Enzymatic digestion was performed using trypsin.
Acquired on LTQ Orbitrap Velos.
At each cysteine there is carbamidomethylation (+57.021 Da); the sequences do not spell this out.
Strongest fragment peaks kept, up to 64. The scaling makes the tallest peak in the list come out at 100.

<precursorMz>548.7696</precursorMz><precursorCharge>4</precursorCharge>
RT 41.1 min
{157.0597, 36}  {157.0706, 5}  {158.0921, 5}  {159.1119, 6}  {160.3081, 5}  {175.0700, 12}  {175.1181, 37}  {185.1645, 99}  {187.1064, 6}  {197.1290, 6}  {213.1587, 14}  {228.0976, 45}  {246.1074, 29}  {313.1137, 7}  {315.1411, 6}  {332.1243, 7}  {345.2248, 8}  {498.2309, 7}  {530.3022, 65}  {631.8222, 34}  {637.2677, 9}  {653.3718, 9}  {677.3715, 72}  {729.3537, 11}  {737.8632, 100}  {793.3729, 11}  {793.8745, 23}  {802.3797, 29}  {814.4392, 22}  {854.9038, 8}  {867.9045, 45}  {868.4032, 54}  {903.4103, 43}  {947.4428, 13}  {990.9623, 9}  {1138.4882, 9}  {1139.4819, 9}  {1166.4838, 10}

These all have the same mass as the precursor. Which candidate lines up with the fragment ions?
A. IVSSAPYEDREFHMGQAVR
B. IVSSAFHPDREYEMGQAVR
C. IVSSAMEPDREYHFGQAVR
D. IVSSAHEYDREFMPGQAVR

Answer: C

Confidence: 99%
Fragment annotation:
  157.0597 int. SS-H2O
  158.0921 y1-NH3
  159.1119 int. VS-CO
  175.0700 int. SS
  175.1181 y1
  185.1645 a2
  187.1064 int. VS
  213.1587 b2
  228.0976 int. SSA-H2O
  246.1074 int. SSA
  332.1243 int. AME
  345.2248 y3
  498.2309 int. EPDR
  530.3022 y5
  631.8222 y10(2+)
  677.3715 y6
  729.3537 y12-NH3(2+)
  737.8632 y12(2+)
  793.3729 y13-H2O(2+)
  793.8745 y13-NH3(2+)
  802.3797 y13(2+)
  814.4392 y7
  867.9045 y14(2+)
  868.4032 y14(2+) iso1
  903.4103 y15(2+)